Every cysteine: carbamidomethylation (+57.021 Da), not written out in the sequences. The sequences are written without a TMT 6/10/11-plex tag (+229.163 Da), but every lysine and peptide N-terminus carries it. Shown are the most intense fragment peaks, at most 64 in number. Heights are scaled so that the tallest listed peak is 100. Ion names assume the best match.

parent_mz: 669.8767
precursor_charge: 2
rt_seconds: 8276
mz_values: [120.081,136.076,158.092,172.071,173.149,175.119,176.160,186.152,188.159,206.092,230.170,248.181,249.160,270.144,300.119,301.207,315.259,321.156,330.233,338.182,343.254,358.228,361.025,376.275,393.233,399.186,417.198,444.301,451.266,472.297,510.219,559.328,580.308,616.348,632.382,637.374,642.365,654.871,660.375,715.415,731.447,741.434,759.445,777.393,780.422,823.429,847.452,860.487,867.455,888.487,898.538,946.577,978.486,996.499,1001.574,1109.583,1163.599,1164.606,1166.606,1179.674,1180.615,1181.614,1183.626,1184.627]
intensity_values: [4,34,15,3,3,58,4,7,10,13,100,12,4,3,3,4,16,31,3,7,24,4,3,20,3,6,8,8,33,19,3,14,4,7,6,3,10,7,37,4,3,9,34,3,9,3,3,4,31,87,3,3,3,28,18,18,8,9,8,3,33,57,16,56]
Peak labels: 175.119 (y1); 338.182 (y2); 451.266 (y3); 580.308 (y4); 780.422 (y6); 867.455 (y7); 996.499 (y8); 343.254 (b1); 472.297 (b2); 559.328 (b3); 660.375 (b4); 759.445 (b5); 888.487 (b6); 1001.574 (b7); 158.092 (y1-NH3); 321.156 (y2-NH3); 978.486 (y8-H2O); 642.365 (b4-H2O); 741.434 (b5-H2O); 315.259 (a1); 444.301 (a2); 632.382 (a4); 731.447 (a5); 860.487 (a6); 417.198 (ESTV internal); 136.076 (imm Y); 230.170 (intact tag)
Top candidate: LESTVEIYR
Probability correct: 99%
Other candidates: none found
Modifications: only the fixed ones | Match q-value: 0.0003

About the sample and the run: The sample was taken from Homo sapiens. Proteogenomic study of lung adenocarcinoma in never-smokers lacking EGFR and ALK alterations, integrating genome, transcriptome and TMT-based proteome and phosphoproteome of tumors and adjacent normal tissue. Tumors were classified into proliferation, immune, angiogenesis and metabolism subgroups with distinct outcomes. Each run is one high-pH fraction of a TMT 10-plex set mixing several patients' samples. Recorded for this sample: material: lung tissue; clinical group: never-smoker lung adenocarcinoma without EGFR or ALK alteration; extract: tryptic peptides, high-pH reversed-phase fraction, global proteome; fraction: 11. Digestion enzyme: trypsin. Recorded with HCD fragmentation (instrument: Q Exactive).